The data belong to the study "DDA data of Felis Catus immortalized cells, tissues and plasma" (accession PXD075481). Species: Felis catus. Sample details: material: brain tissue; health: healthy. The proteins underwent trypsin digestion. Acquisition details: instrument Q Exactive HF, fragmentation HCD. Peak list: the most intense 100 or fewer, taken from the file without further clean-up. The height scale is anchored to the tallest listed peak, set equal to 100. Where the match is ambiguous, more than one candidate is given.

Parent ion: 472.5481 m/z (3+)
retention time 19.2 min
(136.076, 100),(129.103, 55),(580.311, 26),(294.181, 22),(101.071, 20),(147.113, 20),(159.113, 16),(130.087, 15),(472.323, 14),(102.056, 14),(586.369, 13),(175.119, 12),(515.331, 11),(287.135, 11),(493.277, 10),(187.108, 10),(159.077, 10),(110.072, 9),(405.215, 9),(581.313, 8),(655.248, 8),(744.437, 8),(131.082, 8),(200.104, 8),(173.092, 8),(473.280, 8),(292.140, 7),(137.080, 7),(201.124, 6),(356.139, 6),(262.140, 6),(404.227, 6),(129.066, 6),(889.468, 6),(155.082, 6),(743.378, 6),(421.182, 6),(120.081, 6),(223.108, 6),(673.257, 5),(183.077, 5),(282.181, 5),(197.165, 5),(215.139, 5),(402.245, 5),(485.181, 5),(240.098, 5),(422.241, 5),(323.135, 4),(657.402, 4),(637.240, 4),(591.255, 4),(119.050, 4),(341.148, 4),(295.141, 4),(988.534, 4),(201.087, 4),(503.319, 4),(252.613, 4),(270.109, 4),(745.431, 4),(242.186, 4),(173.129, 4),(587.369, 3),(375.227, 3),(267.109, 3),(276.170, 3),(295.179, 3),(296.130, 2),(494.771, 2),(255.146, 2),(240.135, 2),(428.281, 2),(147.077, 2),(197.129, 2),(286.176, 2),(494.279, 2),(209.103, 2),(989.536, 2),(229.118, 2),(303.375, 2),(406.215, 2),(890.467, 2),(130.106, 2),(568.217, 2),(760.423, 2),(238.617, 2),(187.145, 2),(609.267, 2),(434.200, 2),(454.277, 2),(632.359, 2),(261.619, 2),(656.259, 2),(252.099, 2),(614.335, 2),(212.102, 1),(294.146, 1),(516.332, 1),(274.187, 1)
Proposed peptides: {"M[Oxidation]AHETSYSAQFK": "very strong"}
Formula: C61H90N16O21S
Calculated monoisotopic mass: 1414.6187 Da
Precursor mass error: +2.6 ppm
Share of listed intensity explained: 57%
Bonds covered: 8 of 11
Species: Felis catus
Neutral mass: 1414.622 Da
Order not fixed by the main ion series: M1-H3, T5-S6
Fragment matches:
- y1, 147.11
- y2, 294.18
- y3, 422.24
- y4, 493.28
- y5, 580.31
- y6, 743.38
- b3, 356.14
- b4, 485.18
- b6, 673.26
- y1-H2O, 129.10
- y1-NH3, 130.09
- y2-H2O, 276.17
- y3-H2O, 404.23
- y3-NH3, 405.22
- b2-CH4SO, 155.08
- b3-CH4SO, 292.14
- b4-CH4SO, 421.18
- b5-H2O, 568.22
- b6-CH4SO, 609.27
- b6-H2O, 655.25
- int SAQ, 287.14
- int SAQF, 434.20
- immonium Q, 101.07
- immonium E, 102.06
- immonium H, 110.07
- immonium F, 120.08
- immonium Y, 136.08
- y1-H2O isotope, 130.11
- immonium Y isotope, 137.08
- y3-NH3 isotope, 406.22
- y4 isotope, 494.28
- y5 isotope, 581.31
Further peaks fit a co-eluting peptide: KLSVVEQEKIDK, 3+, precursor 472.61. Ions: b2 242.19, y2 262.14, y3 375.23, y4 503.32, y5 632.36, y6 760.42, y7 889.47, y8 988.53